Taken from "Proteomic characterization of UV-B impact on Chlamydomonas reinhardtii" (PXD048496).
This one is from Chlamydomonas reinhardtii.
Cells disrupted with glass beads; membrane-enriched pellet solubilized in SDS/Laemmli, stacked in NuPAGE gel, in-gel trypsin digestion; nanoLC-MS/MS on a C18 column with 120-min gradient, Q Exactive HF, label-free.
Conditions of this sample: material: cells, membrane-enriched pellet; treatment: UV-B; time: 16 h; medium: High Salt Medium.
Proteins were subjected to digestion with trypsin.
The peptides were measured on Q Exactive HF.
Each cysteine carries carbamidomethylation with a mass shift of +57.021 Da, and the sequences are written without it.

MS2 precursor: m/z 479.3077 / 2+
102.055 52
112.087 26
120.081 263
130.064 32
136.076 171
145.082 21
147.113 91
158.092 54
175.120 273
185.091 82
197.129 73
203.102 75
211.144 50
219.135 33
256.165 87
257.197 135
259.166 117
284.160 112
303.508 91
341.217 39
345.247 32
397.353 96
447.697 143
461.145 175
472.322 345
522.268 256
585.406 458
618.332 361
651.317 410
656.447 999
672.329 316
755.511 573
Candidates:
- TTVALALLR (0.99)
PTMs: none; Elemental formula: C43H80N12O12; Organism: Chlamydomonas reinhardtii; Precursor neutral mass: 956.601 Da
Interpreted peaks:
- immonium R-NH3, 112.087
- y_1-NH3, 158.092
- y_1, 175.120
- b_2-H2O, 185.091
- b_2, 203.102
- int(ALA), 256.165
- b_3-H2O, 284.160
- y_4, 472.322
- y_5, 585.406
- y_6, 656.447
- y_7, 755.511